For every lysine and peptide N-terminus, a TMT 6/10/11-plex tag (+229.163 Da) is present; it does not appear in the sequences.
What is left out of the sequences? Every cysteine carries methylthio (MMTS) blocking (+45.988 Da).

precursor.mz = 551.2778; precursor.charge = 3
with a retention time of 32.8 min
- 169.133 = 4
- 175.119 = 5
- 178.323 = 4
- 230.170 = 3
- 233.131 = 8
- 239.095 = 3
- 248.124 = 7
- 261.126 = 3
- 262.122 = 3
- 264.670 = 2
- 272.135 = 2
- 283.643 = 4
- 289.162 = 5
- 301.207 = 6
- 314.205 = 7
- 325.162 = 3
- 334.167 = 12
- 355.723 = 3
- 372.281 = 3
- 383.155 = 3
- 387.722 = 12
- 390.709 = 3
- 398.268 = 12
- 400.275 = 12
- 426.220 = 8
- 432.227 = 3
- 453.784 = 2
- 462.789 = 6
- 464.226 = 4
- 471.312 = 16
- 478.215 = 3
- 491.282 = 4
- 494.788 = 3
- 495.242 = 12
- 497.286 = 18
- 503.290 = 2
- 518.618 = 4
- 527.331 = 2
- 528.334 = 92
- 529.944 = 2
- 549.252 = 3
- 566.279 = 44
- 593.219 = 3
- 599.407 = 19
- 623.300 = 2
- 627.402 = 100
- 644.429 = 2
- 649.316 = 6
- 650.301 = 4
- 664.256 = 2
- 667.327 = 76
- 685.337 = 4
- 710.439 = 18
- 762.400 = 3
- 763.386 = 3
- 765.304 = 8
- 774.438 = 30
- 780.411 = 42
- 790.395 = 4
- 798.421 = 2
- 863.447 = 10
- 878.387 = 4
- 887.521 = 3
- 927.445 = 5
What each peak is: 627.402 is b5; 528.334 is b4; 667.327 is y6-H3PO4; 566.279 is y5-H3PO4; 780.411 is y7-H3PO4; 774.438 is b6; 599.407 is a5; 710.439 is b6-CH4SO; 471.312 is b3; 495.242 is y4-H3PO4; 400.275 is b2; 334.167 is y6-H3PO4^2; 765.304 is y6; 426.220 is y3; 233.131 is int(M[Oxidation]I-CO); 248.124 is y4-H3PO4^2; 301.207 is b1; 289.162 is y2; 175.119 is y1; 927.445 is y8-H3PO4; 283.643 is y5-H3PO4^2; 464.226 is y8-H3PO4^2; 518.618 is prec-H3PO4^3; 878.387 is y7; 372.281 is a2; 230.170 is tag ion; 593.219 is y4; 261.126 is int(M[Oxidation]I); 887.521 is b7; 390.709 is y7-H3PO4^2; 383.155 is y6^2; 529.944 is prec-CH4SO^3; 272.135 is y2-NH3; 664.256 is y5
Plausible peptides:
1. AVAGVM[Oxidation]ITAS[Phospho]HNR, probability 99%
PTMs: oxidation on M6 and phosphorylation on S10
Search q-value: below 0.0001
Source protein: Glucose 1,6-bisphosphate synthase (Pgm2l1, Q8CAA7)
Residues: 166-178
Species: Mus musculus
Measured neutral mass: 1650.812 Da

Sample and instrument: In terms of species, the sample is from Mus musculus. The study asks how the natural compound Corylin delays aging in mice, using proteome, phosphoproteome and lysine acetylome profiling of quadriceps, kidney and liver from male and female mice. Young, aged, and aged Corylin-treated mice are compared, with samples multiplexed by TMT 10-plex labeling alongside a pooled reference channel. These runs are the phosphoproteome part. Recorded for this sample: strain: C57BL/6J; material: quadriceps muscle; extract: TiO2 phosphopeptide enrichment (acetyl-lysine flow-through); sex: female; mixed groups: young, aged, aged + Corylin, pooled reference. The proteins had been digested by trypsin. Mass spectrometer used: Orbitrap Fusion Lumos.